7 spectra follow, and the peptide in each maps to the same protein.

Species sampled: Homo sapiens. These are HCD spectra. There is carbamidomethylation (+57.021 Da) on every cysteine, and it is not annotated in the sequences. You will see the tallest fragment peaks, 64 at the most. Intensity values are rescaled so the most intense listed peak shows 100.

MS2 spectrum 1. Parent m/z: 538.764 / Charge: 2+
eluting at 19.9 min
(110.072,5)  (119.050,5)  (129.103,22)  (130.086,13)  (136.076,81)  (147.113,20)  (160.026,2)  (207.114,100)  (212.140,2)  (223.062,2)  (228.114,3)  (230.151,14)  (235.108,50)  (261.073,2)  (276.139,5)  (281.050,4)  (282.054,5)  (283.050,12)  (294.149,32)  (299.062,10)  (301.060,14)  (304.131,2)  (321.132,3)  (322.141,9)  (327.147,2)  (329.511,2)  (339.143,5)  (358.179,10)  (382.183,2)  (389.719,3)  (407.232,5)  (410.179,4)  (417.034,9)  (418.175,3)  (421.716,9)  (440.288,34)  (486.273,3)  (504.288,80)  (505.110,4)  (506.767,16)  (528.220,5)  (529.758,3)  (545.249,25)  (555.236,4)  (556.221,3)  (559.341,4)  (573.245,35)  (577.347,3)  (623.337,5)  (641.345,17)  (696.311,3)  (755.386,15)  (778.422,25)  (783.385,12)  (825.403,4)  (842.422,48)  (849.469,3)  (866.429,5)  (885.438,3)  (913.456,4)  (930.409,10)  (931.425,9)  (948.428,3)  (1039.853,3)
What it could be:
1. YASNHPIM(ox)K (very strong, 99%)
Annotation:
- Imm-H, 110.072
- y1-H2O+, 129.103
- y1-NH3+, 130.086
- Imm-Y, 136.076
- y1+, 147.113
- a2+, 207.114
- y2-CH4SO+, 230.151
- b2+, 235.108
- y2-H2O+, 276.139
- y2+, 294.149
- b3-H2O+, 304.131
- int(SNH-H2O), 321.132
- b3+, 322.141
- int(SNH), 339.143
- int(PIM(ox)), 358.179
- y3+, 407.232
- int(ASNH), 410.179
- b4-H2O+, 418.175
- y7++, 421.716
- y4-CH4SO+, 440.288
- y4-H2O+, 486.273
- y4+, 504.288
- p-CH4SO++, 506.767
- p-H2O++, 529.758
- a5+, 545.249
- b5-H2O+, 555.236
- b5-NH3+, 556.221
- b5+, 573.245
- y5-CH4SO+, 577.347
- y5+, 641.345
- y6+, 755.386
- y7-CH4SO+, 778.422
- b7+, 783.385
- y7-NH3+, 825.403
- y7+, 842.422
- y8+, 913.456
- b8+, 930.409

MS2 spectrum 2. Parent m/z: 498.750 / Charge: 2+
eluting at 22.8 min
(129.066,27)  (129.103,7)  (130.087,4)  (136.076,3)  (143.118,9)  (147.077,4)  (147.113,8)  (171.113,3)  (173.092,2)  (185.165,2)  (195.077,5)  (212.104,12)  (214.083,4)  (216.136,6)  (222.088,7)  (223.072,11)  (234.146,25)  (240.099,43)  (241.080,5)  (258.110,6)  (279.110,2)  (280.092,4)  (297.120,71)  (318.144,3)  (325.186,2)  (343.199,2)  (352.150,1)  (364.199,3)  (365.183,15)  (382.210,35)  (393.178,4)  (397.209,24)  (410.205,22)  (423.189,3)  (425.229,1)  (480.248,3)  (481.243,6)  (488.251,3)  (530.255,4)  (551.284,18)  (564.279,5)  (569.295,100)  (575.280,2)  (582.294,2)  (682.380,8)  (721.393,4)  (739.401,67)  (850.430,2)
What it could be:
1. EQGLATYSK (strong, 90%)
Annotation:
- y1-H2O+, 129.103
- y1-NH3+, 130.087
- Imm-Y, 136.076
- int(GL-CO), 143.118
- y1+, 147.113
- int(GL), 171.113
- int(AT), 173.092
- y2-H2O+, 216.136
- y2+, 234.146
- b2-H2O+, 240.099
- b2-NH3+, 241.080
- b2+, 258.110
- b3-H2O+, 297.120
- int(GLAT), 343.199
- int(TYS), 352.150
- y3+, 397.209
- b4-H2O+, 410.205
- int(ATYS), 423.189
- y8-H2O++, 425.229
- y4-H2O+, 480.248
- b5-H2O+, 481.243
- y5-H2O+, 551.284
- y5+, 569.295
- b6-H2O+, 582.294
- y6+, 682.380
- y7-H2O+, 721.393
- y7+, 739.401
- y8-NH3+, 850.430

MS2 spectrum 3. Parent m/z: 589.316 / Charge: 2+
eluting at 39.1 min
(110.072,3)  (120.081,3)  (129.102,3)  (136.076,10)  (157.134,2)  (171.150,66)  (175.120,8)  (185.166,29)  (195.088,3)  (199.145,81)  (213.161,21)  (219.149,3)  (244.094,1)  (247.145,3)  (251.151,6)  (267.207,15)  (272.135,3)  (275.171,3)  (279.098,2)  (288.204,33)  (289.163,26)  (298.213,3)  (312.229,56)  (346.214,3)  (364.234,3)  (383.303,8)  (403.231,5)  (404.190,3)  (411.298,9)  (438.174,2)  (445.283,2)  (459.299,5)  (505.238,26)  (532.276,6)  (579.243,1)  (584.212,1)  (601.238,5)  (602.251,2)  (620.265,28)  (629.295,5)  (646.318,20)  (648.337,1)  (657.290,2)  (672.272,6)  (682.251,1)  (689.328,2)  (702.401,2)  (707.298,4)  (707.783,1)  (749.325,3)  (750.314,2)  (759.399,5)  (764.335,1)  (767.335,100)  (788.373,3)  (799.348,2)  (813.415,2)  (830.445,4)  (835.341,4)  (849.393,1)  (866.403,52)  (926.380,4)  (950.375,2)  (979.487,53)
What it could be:
1. VVIVFDTDNR (very strong, 99%)
Annotation:
- Imm-F, 120.081
- a2+, 171.150
- y1+, 175.120
- int(VI-CO), 185.166
- b2+, 199.145
- int(VI), 213.161
- int(VF-CO), 219.149
- int(VF), 247.145
- y2-NH3+, 272.135
- y2+, 289.163
- b3+, 312.229
- a4+, 383.303
- y3+, 404.190
- b4+, 411.298
- int(VIVF), 459.299
- y4+, 505.238
- y5-H2O+, 602.251
- y5+, 620.265
- y6-H2O+, 749.325
- y6-NH3+, 750.314
- y6+, 767.335
- y7+, 866.403
- y8+, 979.487

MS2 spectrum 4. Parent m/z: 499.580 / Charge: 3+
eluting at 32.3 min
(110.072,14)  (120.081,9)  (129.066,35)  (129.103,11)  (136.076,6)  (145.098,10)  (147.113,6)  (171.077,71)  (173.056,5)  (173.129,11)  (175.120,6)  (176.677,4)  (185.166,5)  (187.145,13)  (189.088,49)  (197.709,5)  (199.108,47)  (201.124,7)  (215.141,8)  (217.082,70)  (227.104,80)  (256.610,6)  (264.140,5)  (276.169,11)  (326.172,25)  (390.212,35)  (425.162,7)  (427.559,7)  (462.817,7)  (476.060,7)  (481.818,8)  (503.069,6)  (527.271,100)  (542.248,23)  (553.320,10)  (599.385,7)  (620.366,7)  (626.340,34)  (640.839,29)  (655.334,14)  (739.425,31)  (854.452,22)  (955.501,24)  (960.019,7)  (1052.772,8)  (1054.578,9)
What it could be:
1. TDPEVTDLVHNTR (strong, 90%)
Annotation:
- Imm-H, 110.072
- int(VT-CO), 173.129
- y1+, 175.120
- a2+, 189.088
- int(PE-CO), 199.108
- int(VT), 201.124
- b2+, 217.082
- int(PE), 227.104
- y4++, 264.140
- y2+, 276.169
- int(PEV), 326.172
- y3+, 390.212
- y11+++, 427.559
- y4+, 527.271
- b5+, 542.248
- y5+, 626.340
- y11++, 640.839
- int(PEVTDL), 655.334
- y6+, 739.425
- y7+, 854.452
- y8+, 955.501
- y9+, 1054.578

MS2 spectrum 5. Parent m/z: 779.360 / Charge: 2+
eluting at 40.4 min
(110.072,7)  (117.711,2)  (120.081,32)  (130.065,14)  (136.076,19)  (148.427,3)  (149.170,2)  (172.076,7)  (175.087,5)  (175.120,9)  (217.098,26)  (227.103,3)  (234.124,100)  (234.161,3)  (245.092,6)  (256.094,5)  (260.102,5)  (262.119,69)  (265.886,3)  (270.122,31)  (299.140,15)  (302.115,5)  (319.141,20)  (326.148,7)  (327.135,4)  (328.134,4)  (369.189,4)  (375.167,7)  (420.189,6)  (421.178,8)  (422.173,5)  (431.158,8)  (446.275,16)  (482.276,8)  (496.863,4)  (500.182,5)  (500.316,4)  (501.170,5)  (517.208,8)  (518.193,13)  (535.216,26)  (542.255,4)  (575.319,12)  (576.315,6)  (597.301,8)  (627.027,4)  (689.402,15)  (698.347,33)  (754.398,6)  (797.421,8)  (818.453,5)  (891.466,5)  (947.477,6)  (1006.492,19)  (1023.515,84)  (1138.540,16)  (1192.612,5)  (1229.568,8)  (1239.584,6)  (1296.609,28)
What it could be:
1. NFGTDPEVTDLVHN (strong, 90%)
Annotation:
- Imm-H, 110.072
- Imm-F, 120.081
- int(PE), 227.103
- a2+, 234.124
- b2-NH3+, 245.092
- b2+, 262.119
- y2+, 270.122
- b3-NH3+, 302.115
- b3+, 319.141
- y3+, 369.189
- b4+, 420.189
- y4+, 482.276
- b5-H2O+, 517.208
- b5-NH3+, 518.193
- b5+, 535.216
- y5+, 597.301
- y6+, 698.347
- y7+, 797.421
- y9-NH3+, 1006.492
- y9+, 1023.515
- y10+, 1138.540
- y11+, 1239.584
- y12+, 1296.609

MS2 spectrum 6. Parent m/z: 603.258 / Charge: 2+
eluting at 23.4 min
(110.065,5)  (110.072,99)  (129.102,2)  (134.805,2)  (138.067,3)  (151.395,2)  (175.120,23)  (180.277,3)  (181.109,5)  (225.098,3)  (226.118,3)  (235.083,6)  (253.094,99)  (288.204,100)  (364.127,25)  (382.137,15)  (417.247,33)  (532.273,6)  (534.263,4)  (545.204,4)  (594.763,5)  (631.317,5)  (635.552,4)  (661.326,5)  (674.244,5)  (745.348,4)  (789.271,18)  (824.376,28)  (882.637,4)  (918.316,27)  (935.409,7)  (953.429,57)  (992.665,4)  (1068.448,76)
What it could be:
1. HDEYEDEIR (very strong, 99%)
Annotation:
- Imm-H, 110.072
- y1+, 175.120
- a2+, 225.098
- b2-H2O+, 235.083
- b2+, 253.094
- y2+, 288.204
- b3-H2O+, 364.127
- b3+, 382.137
- y3+, 417.247
- y4+, 532.273
- b4+, 545.204
- b5+, 674.244
- b6+, 789.271
- y6+, 824.376
- b7+, 918.316
- y7-H2O+, 935.409
- y7+, 953.429
- y8+, 1068.448

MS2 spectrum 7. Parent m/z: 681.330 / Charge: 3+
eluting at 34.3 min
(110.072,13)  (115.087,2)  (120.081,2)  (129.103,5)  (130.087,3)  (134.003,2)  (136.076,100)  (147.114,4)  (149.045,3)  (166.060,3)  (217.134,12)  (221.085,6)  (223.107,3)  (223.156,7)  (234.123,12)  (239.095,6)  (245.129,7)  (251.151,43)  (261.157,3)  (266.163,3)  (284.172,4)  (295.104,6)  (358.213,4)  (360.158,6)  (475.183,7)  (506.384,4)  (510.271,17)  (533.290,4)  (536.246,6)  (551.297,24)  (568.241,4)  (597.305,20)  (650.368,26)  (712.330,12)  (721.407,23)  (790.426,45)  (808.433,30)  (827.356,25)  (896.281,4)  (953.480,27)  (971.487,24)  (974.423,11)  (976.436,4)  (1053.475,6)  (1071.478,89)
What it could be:
1. LHGGSVVASYPFDDSPEHK (very strong, 99%)
Annotation:
- Imm-H, 110.072
- Imm-F, 120.081
- y1-H2O+, 129.103
- y1-NH3+, 130.087
- Imm-Y, 136.076
- y1+, 147.114
- int(PF-CO), 217.134
- a2+, 223.156
- int(PF), 245.129
- b2+, 251.151
- y2-H2O+, 266.163
- y2+, 284.172
- int(PFD), 360.158
- int(PFDD), 475.183
- y4+, 510.271
- b6-H2O+, 533.290
- y9++, 536.246
- b6+, 551.297
- y5+, 597.305
- b7+, 650.368
- y6+, 712.330
- b8+, 721.407
- b9-H2O+, 790.426
- b9+, 808.433
- y7+, 827.356
- b10-H2O+, 953.480
- b10+, 971.487
- y8+, 974.423
- y9-H2O+, 1053.475
- y9+, 1071.478

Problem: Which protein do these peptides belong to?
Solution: Carboxypeptidase D (CPD, O75976).

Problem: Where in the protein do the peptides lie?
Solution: LHGGSVVASYPFDDSPEHK (256-274), YASNHPIMK (295-303), NFGTDPEVTDLVHN (584-597), TDPEVTDLVHNTR (587-599), EQGLATYSK (685-693), VVIVFDTDNR (1283-1292), HDEYEDEIR (1341-1349).

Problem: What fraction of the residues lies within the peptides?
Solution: 72 of 1380 amino acid residues (5%).